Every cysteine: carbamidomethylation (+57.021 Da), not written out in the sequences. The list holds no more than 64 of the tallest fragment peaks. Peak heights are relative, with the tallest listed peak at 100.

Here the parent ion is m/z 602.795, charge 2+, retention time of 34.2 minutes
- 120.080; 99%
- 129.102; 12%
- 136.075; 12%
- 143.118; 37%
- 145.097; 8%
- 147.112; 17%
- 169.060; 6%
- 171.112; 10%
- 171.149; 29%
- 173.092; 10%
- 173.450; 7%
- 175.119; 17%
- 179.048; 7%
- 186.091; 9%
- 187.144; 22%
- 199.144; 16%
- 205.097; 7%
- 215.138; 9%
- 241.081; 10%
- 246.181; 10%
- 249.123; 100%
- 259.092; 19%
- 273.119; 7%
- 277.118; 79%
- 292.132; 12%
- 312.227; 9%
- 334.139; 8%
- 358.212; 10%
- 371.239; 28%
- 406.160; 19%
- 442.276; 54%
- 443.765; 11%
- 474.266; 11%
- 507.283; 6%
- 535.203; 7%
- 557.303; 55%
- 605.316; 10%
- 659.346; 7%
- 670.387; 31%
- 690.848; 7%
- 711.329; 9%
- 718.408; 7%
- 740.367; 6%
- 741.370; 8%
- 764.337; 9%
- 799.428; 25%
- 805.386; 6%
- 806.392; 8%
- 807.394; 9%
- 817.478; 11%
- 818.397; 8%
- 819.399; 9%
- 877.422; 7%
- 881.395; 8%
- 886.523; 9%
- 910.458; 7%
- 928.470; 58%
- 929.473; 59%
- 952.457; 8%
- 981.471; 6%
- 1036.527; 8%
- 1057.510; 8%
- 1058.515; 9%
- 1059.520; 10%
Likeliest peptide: FEEELDAPVR
Conf.: 0.99
Formula: C53H81N13O19; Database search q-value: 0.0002; Order not shown by the fragments: P8-V9
Peak labels:
- a2, 249.123
- F immonium, 120.080
- b2, 277.118
- y8 13C, 929.473
- y8, 928.470
- y5, 557.303
- y4, 442.276
- y6, 670.387
- y3, 371.239
- y7, 799.428
- internal-EE, 259.092
- b3, 406.160
- y1, 175.119
- y9 13C2, 1059.520
- internal-EE-18, 241.081
- y9 13C, 1058.515
- y9, 1057.510
- b4, 535.203
- y8-18, 910.458

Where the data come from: Cleaved with trypsin. The spectra come from Orbitrap Fusion, and fragmentation was by HCD.